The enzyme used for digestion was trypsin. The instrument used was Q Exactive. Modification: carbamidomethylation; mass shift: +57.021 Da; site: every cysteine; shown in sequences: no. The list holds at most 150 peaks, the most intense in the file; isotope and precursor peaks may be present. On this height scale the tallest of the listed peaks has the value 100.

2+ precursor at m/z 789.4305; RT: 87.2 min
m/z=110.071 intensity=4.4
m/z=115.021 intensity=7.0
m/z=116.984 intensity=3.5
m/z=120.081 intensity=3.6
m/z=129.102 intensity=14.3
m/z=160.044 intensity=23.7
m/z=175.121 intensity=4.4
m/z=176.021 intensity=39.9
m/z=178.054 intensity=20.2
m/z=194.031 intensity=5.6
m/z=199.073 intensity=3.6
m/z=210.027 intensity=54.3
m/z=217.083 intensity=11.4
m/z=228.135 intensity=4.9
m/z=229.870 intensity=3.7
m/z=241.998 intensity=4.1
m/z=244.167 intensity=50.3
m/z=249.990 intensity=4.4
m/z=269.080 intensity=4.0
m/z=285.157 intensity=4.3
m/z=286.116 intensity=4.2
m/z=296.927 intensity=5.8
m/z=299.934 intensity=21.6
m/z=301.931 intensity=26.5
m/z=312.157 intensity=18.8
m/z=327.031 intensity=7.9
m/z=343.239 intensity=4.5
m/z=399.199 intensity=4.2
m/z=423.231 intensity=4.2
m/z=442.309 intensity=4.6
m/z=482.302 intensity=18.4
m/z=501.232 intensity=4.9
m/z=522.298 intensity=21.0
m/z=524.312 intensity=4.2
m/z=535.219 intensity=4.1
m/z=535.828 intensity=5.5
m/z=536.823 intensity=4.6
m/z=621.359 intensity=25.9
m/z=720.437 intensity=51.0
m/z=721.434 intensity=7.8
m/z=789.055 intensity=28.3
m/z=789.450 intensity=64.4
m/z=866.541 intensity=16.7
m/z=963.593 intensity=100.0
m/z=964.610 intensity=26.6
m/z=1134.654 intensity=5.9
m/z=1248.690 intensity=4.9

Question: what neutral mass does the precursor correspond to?
1576.846 Da, calculated as (m/z − 1.00728) × 2.

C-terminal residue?
Lysine (K)

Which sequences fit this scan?
DTLNGNPPVEVVVPK (prob. 99%)

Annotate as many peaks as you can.
ion	m/z
y9	963.593
y2	244.167
int(PPVEV)	522.298
b3-H2O	312.157
y9^2	482.302
y8	866.541
y1-H2O	129.102
b2	217.083
y11	1134.654
y12	1248.690
b5	501.232
y4	442.309
y3	343.239
int(LNG)	285.157
int(NGN)	286.116
int(PVEVV)	524.312
int(LNGN)	399.199
b2-H2O	199.073